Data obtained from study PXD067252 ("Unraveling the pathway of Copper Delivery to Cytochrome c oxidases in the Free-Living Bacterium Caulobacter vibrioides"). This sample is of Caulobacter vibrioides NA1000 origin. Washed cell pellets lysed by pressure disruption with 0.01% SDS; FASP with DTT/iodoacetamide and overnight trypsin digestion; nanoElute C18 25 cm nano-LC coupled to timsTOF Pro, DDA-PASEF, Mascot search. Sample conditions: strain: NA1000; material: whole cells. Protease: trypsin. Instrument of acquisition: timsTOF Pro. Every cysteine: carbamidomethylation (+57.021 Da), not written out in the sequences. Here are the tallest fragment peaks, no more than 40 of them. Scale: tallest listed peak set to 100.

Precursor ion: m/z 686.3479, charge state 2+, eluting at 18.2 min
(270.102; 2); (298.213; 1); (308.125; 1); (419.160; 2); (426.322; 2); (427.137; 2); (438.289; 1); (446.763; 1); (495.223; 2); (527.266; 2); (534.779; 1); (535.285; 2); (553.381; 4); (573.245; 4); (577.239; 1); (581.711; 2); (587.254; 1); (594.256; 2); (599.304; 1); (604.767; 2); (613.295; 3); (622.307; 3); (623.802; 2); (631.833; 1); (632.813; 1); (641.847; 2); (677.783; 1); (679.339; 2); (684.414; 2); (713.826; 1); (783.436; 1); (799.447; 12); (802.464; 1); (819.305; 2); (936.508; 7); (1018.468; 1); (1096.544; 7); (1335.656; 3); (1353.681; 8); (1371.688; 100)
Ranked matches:
1) RVVVVMDHCEK - 0.99
Modified residues: only the fixed ones
Error: +1.0 ppm
Matched intensity: 73%
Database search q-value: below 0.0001
Source protein: Succinyl-CoA:3-ketoacid-coenzyme A transferase subunit B (CCNA_00207, A0A0H3C682)
Position in protein: 138-148
Species: Caulobacter vibrioides
Observed mass: 1370.681 Da
Residues the ladder does not order: R1-V5
Assignments: 573.245 y4, 819.305 y6, 553.381 b5, 684.414 b6, 799.447 b7, 936.508 b8, 1096.544 b9, 613.295 b10++, 419.160 y3-NH3, 1371.688 precursor, 298.213 internal VVV, 427.137 internal HCE